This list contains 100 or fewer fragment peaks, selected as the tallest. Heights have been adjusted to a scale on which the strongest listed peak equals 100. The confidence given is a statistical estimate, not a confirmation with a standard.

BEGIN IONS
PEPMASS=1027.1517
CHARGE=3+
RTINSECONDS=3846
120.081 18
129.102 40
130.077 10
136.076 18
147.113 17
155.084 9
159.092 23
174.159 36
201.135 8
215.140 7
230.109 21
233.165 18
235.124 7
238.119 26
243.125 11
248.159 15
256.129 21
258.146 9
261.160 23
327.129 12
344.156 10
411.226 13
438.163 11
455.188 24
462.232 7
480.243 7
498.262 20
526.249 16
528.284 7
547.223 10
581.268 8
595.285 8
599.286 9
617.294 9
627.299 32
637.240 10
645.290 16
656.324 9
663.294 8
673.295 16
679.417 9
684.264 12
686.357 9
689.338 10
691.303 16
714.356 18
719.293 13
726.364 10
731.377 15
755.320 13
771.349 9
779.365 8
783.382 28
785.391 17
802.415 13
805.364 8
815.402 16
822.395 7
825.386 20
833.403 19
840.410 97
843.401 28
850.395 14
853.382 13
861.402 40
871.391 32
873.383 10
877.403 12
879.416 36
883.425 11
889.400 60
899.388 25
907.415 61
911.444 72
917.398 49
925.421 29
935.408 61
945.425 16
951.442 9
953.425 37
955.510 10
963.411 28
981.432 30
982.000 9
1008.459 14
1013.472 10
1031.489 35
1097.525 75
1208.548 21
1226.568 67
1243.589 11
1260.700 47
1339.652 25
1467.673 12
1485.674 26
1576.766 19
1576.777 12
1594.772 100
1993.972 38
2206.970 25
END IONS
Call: IFIGNWAGGDPDNQPGTIEWAGGVTDYTK
Confidence: 0.99
Modified residues: none; Molecular formula: C139H199N35O45; Theoretical neutral mass: 3078.4359 Da; Precursor mass error: -0.9 ppm; Share of listed intensity explained: 46%; Precursor neutral mass: 3078.433 Da; Residues the ladder does not order: I1-F2, I3-W6, G8-D10, P11-D12, N13-Q14, P15-T17
Fragment matches: {"y(15)": 1594.772, "y(8)": 840.410, "y(10)": 1097.525, "y(9)": 911.444, "y(11)": 1226.568, "y(1)-H2O": 129.102, "b(10)": 1031.489, "y(5)": 627.299, "y(7)": 783.382, "internal PGT-H2O": 238.119, "b(14)": 1485.674, "y(12)": 1339.652, "internal PDNQ": 455.188, "b(2)": 261.160, "imm W": 159.092, "y(11)-H2O": 1208.548, "internal PGT": 256.129, "y(15)-H2O": 1576.766, "b(6)-NH3": 714.356, "imm F": 120.081, "a(2)": 233.165, "imm Y": 136.076, "b(7)-NH3": 785.391, "y(1)": 147.113, "y(4)": 526.249, "b(6)": 731.377, "y(2)": 248.159, "y(3)": 411.226, "b(7)": 802.415, "b(14)-H2O": 1467.673, "internal PDN": 327.129, "b(12)": 1243.589, "b(10)-H2O": 1013.472, "y(6)": 726.364, "internal GVT": 258.146, "y(8)-H2O": 822.395, "b(5)-NH3": 528.284, "internal TI": 215.140}

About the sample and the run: The proteins had been digested by trypsin.